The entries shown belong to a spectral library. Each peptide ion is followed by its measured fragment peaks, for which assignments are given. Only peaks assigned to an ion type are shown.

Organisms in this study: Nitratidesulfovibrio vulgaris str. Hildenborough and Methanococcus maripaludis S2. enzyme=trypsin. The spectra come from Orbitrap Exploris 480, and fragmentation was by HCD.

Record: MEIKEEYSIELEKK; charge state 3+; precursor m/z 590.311
[102.055]=104 = imm E
[104.053]=289 = imm M
[129.103]=1000 = y1-H2O+
[130.086]=151 = y1-NH3+
[136.076]=546 = imm Y
[147.113]=324 = y1+
[233.097]=184 = a2+
[261.091]=198 = b2+
[275.208]=133 = y2+
[422.157]=86 = internal EEY
[517.328]=277 = y4+
[628.362]=100 = y5-H2O+
[646.380]=436 = y5+
[698.379]=135 = y11++
[754.917]=162 = y12++
[759.462]=177 = y6+
[760.360]=108 = b6+
[819.439]=126 = y13++
[846.499]=197 = y7+
[1010.469]=100 = b8+
[1267.647]=93 = y10+
P(correct): 0.99

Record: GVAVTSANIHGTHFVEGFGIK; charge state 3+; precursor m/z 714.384
[102.056]=97 = imm E
[110.072]=191 = imm H
[120.081]=187 = imm F
[129.103]=1000 = a2+
[143.118]=251 = internal VA-CO
[147.113]=148 = y1+
[157.098]=460 = b2+
[171.114]=133 = internal VA
[228.135]=649 = b3+
[299.210]=95 = y3-H2O+
[327.205]=98 = b4+
[521.313]=97 = y5+
[650.355]=118 = y6+
[664.844]=200 = y12++
[749.430]=93 = y7+
[813.924]=148 = y15++
[857.444]=316 = y16++
[896.485]=128 = y8+
[898.962]=92 = y17-H2O++
[899.463]=142 = y17-NH3++
[907.969]=772 = y17++
[957.502]=200 = y18++
[993.019]=229 = y19++
[1191.622]=232 = y11+
[1328.689]=188 = y12+
P(correct): 0.99

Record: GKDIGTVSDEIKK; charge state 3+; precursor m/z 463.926
[129.102]=879 = y1-H2O+
[130.087]=50 = y1-NH3+
[147.113]=112 = y1+
[169.098]=36 = b2-NH3+
[186.124]=129 = b2+
[201.124]=257 = internal TV
[203.067]=63 = internal SD
[229.119]=56 = internal DI
[242.185]=62 = internal IK
[245.078]=42 = internal DE
[257.199]=33 = y2-H2O+
[275.208]=171 = y2+
[283.142]=49 = b3-H2O+
[301.152]=105 = b3+
[316.684]=32 = y5++
[332.110]=193 = internal SDE
[360.202]=207 = y6++
[386.240]=32 = a4+
[387.188]=60 = internal DIGT
[388.292]=110 = y3+
[409.736]=71 = y7++
[414.238]=75 = b4+
[445.194]=46 = internal SDEI
[457.922]=33 = p-H2O+++
[471.257]=98 = b5+
[479.764]=53 = y9-H2O++
[488.767]=66 = y9++
[499.328]=48 = y4-H2O+
[517.341]=144 = y4+
[544.308]=45 = a6+
[554.295]=375 = b6-H2O+
[572.306]=322 = b6+
[602.825]=56 = y11++
[632.362]=259 = y5+
[653.365]=56 = b7-H2O+
[671.375]=43 = b7+
[701.385]=58 = y6-H2O+
[719.395]=1000 = y6+
[818.462]=179 = y7+
[919.517]=44 = y8+
[958.525]=47 = y9-H2O+
[976.528]=201 = y9+
P(correct): 0.99